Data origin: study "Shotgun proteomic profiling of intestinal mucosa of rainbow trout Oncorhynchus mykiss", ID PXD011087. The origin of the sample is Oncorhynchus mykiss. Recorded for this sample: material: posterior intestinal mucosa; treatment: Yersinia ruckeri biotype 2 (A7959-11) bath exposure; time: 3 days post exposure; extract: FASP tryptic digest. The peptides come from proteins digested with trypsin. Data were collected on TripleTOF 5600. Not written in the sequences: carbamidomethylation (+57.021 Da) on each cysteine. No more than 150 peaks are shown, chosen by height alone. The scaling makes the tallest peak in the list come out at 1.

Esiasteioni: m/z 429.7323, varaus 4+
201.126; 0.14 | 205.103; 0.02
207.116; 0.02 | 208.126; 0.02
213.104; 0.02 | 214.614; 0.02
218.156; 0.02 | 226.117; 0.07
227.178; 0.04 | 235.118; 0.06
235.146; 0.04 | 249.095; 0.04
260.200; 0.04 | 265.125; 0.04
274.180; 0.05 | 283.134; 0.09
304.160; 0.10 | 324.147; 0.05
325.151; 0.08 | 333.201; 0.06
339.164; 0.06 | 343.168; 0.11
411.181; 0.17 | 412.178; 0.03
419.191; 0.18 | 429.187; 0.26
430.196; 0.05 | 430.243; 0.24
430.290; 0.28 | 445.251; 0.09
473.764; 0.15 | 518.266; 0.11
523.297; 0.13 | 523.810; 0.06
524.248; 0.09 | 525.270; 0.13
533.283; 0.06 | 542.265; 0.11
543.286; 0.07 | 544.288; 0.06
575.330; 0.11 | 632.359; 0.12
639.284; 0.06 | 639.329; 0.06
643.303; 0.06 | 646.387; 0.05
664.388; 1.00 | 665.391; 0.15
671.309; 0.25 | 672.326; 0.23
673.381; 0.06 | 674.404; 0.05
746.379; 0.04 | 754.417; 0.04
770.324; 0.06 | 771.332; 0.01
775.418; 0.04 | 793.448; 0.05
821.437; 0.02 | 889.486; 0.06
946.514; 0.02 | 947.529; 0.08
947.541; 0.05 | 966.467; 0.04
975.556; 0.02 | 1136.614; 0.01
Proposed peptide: HGFSIEVGPQPHGVVR
ID confidence: fairly confident
Modifications: none | Elemental formula: C77H118N24O21 | Calculated mass: 1714.8903 Da | Matched intensity: 42% | Bonds covered: 6 of 15 | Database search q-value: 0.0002
Explained peaks: y6 at 664.388, b6 at 671.309, b13^2 at 672.326, b4-H2O at 411.181, y9^2 at 473.764, y6+i at 665.391, y10^2 at 523.297, b5 at 542.265, y8^2 at 445.251, int. PQ at 226.117, int. PH at 235.118, y8 at 889.486, b3-H2O at 324.147, y7-NH3 at 775.418, y9 at 946.514